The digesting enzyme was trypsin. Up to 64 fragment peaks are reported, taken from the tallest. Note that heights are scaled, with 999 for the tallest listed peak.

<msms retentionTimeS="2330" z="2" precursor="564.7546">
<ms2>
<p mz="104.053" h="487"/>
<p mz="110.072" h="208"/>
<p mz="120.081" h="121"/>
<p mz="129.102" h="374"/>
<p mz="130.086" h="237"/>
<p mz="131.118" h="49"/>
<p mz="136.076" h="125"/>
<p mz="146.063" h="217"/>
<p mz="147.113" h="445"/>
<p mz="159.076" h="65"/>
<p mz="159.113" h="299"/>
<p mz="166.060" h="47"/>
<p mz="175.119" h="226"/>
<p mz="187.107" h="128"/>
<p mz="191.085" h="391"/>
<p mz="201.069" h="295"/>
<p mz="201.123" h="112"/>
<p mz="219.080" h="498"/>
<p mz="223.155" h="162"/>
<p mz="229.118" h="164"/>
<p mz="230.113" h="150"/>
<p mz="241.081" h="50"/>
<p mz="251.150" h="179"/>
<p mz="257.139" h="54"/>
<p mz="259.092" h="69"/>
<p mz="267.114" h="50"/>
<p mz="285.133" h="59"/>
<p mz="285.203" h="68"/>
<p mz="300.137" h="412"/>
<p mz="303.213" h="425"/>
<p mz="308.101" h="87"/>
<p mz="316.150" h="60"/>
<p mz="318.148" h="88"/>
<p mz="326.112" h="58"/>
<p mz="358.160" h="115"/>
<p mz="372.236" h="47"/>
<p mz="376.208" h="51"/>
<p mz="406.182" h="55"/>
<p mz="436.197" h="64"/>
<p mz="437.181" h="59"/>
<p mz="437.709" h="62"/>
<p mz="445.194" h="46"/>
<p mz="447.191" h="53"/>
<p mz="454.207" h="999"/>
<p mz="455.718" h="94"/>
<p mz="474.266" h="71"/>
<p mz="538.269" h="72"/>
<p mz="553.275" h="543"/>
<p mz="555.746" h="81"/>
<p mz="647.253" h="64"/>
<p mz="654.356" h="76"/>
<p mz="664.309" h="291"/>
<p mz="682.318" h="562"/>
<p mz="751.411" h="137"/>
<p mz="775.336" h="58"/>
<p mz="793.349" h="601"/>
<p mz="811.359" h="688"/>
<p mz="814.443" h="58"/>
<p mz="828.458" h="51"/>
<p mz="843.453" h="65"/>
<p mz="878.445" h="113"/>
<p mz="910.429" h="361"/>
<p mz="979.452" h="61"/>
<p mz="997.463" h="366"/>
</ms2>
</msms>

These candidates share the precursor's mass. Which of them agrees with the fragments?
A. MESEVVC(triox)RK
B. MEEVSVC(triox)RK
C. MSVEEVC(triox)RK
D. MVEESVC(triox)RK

Which one? C, MSVEEVC(triox)RK. Tally of matched b and y ions: 5 for A, 5 for B, 13 for C and 5 for D.

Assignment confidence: fairly high
Peak labels: imm(M) 104.053 | y1-H2O 129.102 | y1-NH3 130.086 | y1 147.113 | SV-CO internal 159.113 | SV internal 187.107 | a2 191.085 | b2-H2O 201.069 | VE-CO internal 201.123 | b2 219.080 | VE internal 229.118 | EE-H2O internal 241.081 | EE internal 259.092 | y2-H2O 285.203 | b3-H2O 300.137 | y2 303.213 | C(triox)R internal 308.101 | SVE internal 316.150 | b3 318.148 | VEE internal 358.160 | y6 2+ 406.182 | y3-H2O 436.197 | y3-NH3 437.181 | SVEE internal 445.194 | b4 447.191 | y3 454.207 | y7 2+ 455.718 | y4 553.275 | p-H2O 2+ 555.746 | y5-H2O 664.309 | y5 682.318 | y6-H2O 793.349 | y6 811.359 | y7 910.429 | y8-H2O 979.452 | y8 997.463